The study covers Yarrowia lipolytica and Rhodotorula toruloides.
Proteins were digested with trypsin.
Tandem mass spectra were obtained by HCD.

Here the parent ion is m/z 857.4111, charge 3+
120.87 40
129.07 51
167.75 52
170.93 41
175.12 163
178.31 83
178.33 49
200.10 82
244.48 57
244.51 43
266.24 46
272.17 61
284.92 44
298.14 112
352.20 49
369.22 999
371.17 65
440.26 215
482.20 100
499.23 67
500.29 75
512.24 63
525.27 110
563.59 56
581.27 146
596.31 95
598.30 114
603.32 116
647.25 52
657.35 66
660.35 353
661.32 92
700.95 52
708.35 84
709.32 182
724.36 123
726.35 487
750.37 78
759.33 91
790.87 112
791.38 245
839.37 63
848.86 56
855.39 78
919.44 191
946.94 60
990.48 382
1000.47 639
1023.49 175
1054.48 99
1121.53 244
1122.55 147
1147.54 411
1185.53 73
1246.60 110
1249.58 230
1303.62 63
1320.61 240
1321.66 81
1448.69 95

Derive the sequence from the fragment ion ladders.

At charge 3+, a precursor m/z of 857.4111 gives a neutral mass of 2569.211 Da.

y series from the C-terminal end, starting value H2O + H+ (19.018):
y1 175.12: +156.10 = R
y2 272.17: +97.05 = P
y3 369.22: +97.05 = P
y4 440.26: +71.04 = A
y5 603.32: +163.06 = Y
y6 660.35: +57.03 = G
y7 791.38: +131.03 = M
y8 919.44: +128.06 = Q
y9 990.48: +71.04 = A
y10 1121.53: +131.05 = M
y11 1249.58: +128.05 = Q
y12 1320.61: +71.03 = A
MH+ minus the last y ion: 1249.61 = unidentified residues

With a proton (1.007) as the starting point, the b ladder from the N-terminus reads:
b(n) 371.17: +370.16 = unidentified residues
b(n) 499.23: +128.06 = Q
b(n) 598.30: +99.07 = V
b(n) 726.35: +128.05 = Q
b(n) 1023.49: +297.14 = unidentified residues
b(n) 1122.55: +99.06 = V
b(n) 1321.66: +199.11 = possibly A + Q

Joining the ladders at b 1122.55 and y 1320.61: 128.07 = Q

What the steps support is <370.16>QVQ<297.14>VQAQMAQMGYAPPR; they leave the rest open.

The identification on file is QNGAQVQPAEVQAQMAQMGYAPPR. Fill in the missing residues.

370.16 = QNGA (calculated 370.160)
297.14 = PAE (calculated 297.132)
Whole peptide: calculated 2569.217 Da, measured 2569.211.

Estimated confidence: firm, 99%
Marked peaks:
129.07	int GA
175.12	y1
200.10	int AQ
272.17	y2
298.14	int PAE
352.20	y3-NH3
369.22	y3
371.17	b4
440.26	y4
482.20	b5-NH3
499.23	b5
581.27	b6-NH3
598.30	b6
603.32	y5
660.35	y6
708.35	b7-H2O
709.32	b7-NH3
726.35	b7
791.38	y7
919.44	y8
990.48	y9
1023.49	b10
1121.53	y10
1122.55	b11
1249.58	y11
1303.62	b13-H2O
1320.61	y12
1321.66	b13
1448.69	y13